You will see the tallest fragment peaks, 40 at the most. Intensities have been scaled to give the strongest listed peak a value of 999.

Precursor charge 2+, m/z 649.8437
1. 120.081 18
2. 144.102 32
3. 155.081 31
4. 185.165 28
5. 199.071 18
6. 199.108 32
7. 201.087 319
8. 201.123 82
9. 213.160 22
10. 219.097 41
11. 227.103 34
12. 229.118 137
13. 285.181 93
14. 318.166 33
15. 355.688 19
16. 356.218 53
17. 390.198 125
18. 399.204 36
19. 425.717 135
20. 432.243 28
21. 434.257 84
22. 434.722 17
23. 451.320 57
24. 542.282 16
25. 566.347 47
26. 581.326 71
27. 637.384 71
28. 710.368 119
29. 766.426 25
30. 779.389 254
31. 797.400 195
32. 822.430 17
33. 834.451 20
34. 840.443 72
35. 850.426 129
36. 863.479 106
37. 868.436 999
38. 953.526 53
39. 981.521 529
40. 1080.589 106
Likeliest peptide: [TMTpro]-EFESAIVEA, probability 99%
Formula: C52[13C]7H92N10[15N]2O20 | Neutral mass: 1297.673 Da | Specificity: one end was not made by the enzyme | Residues the ladder does not order: E8-A9
Peak labels: 219.097 (y2) | 318.166 (y3) | 434.257 (b1) | 581.326 (b2) | 710.368 (b3) | 797.400 (b4) | 868.436 (b5) | 981.521 (b6) | 1080.589 (b7) | 201.087 (y2-H2O) | 779.389 (b4-H2O) | 850.426 (b5-H2O) | 840.443 (a5) | 953.526 (a6) | 185.165 (int IV-CO) | 201.123 (int VE-CO) | 213.160 (int IV) | 229.118 (int VE) | 120.081 (imm. F)

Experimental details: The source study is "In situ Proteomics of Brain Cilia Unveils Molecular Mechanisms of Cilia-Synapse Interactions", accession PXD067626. The sample originates from Mus musculus. Recorded for this sample: extract: streptavidin-enriched biotinylated proteins; fraction: fraction 1. Proteins were digested with trypsin. These are HCD spectra.